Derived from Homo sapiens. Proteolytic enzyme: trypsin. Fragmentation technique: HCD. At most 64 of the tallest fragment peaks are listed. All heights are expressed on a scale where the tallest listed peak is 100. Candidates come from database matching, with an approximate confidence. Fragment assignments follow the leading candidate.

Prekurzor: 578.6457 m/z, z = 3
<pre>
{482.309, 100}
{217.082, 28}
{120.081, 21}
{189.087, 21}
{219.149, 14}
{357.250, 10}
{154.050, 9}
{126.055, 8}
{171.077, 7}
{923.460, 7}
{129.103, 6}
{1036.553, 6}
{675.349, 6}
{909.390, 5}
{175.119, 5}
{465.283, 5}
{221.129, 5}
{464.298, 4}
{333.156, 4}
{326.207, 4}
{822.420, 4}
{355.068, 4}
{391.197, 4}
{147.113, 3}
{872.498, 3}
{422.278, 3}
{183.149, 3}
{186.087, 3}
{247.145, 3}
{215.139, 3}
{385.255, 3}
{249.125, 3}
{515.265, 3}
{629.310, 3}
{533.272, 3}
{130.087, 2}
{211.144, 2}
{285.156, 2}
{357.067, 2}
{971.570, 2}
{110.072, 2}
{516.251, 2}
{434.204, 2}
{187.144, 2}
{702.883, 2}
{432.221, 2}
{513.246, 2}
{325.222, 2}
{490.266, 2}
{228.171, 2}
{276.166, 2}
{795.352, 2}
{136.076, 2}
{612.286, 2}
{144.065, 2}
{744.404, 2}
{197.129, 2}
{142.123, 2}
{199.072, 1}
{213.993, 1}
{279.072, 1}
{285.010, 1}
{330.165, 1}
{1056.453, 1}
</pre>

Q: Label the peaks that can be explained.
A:
- 120.081: imm. F
- 175.119: y1
- 183.149: internal PL-CO
- 186.087: internal GQ
- 187.144: internal IT-CO
- 189.087: a2
- 197.129: internal IT-H2O
- 199.072: b2-H2O
- 211.144: internal PL
- 215.139: internal IT
- 217.082: b2
- 221.129: internal TF-CO
- 228.171: internal VK
- 249.125: internal TF
- 285.156: internal GQV
- 330.165: b3
- 333.156: internal FGQ
- 385.255: y3
- 391.197: internal KFD
- 432.221: internal FGQV
- 434.204: internal TFGQ
- 464.298: y4-H2O
- 465.283: y4-NH3
- 482.309: y4
- 490.266: internal VKFD
- 675.349: b12++
- 702.883: y12++
- 744.404: y6
- 872.498: y7
- 971.570: y8

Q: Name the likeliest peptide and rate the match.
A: SEITFGQVKFDPPLR
Match confidence: firm

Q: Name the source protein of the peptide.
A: Mitogen-activated protein kinase kinase kinase kinase 3 (MAP4K3, Q8IVH8), residues 329 to 343.

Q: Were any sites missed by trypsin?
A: n = 1; after K9.